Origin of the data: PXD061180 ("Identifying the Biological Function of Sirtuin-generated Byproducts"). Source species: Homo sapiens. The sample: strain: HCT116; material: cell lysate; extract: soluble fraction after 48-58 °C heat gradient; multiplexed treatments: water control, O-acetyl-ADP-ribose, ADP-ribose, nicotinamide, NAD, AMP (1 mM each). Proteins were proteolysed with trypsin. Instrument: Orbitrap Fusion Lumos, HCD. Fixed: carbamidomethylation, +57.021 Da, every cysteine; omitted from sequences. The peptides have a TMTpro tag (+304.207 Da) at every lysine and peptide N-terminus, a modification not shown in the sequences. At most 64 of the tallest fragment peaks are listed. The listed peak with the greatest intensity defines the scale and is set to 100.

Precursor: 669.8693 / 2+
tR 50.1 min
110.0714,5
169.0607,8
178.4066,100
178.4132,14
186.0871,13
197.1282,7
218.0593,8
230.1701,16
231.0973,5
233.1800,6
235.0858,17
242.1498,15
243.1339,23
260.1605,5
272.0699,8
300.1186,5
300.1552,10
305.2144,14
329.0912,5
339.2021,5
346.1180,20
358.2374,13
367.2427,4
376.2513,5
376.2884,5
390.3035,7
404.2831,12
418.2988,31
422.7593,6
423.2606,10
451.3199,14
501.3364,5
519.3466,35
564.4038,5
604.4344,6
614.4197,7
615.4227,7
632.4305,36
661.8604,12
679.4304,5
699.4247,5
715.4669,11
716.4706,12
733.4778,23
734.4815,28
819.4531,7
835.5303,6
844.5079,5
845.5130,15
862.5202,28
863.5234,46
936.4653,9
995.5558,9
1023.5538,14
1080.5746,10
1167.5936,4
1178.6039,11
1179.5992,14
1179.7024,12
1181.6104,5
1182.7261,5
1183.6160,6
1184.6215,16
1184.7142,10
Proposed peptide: ITITECGQI
Probability correct: 99%
Monoisotopic mass: 1337.7185 Da; Precursor error: +4.1 ppm; Intensity explained: 33%; Bonds covered: 6 of 8; From protein: E3 SUMO-protein ligase RanBP2 (RANBP2, P49792); Taxon: Homo sapiens; Measured neutral mass: 1337.724 Da; Residues the ladder does not order: C6-G7, Q8-I9
Explained peaks: y2-H2O 242.1498, y2-NH3 243.1339, y2 260.1605, y3-NH3 300.1552, cleaved tag 305.2144, internal CGQ 346.1180, a1 390.3035, b1 418.2988, b2-H2O 501.3364, b2 519.3466, a3 604.4344, b3-H2O 614.4197, b3 632.4305, b4-H2O 715.4669, b4 733.4778, b5-H2O 844.5079, b5 862.5202